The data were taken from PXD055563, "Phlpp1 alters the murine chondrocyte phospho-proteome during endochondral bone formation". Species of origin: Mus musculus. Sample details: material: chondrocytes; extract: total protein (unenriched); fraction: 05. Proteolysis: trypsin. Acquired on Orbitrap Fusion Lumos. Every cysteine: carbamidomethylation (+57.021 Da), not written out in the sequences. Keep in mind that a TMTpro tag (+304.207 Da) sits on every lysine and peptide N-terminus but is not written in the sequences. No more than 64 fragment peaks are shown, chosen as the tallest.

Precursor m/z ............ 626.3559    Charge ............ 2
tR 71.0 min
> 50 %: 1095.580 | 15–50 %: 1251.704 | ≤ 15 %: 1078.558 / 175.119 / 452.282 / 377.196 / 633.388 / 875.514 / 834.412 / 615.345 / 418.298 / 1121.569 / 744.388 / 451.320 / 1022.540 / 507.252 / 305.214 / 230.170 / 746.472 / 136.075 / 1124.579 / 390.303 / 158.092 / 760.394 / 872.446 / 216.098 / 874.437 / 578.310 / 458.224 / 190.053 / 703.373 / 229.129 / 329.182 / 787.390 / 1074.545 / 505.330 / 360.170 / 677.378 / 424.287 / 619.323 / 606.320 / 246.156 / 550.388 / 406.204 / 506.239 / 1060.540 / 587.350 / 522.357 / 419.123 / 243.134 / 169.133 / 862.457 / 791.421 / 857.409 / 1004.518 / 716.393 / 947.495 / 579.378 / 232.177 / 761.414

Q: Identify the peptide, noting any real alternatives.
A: ISQLEMAR
Chance of being right: 99%
Next best: none found

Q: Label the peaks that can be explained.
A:
1251.704,precursor
175.119,y1
377.196,y3
633.388,b3
875.514,b5
834.412,y7
418.298,b1
305.214,intact tag
746.472,b4
390.303,a1
158.092,y1-NH3
458.224,internal-SQLE
229.129,y2-NH3
329.182,internal-SQL
505.330,b2
360.170,y3-NH3
619.323,y5
246.156,y2
506.239,y4

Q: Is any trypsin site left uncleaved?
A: Missed sites: 0.

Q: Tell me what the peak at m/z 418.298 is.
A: m/z: 418.298 | Ion: b1 | Description: the first residue (I), charge 1+

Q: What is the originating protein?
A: Moesin (Msn, P26041), residues 428 to 435.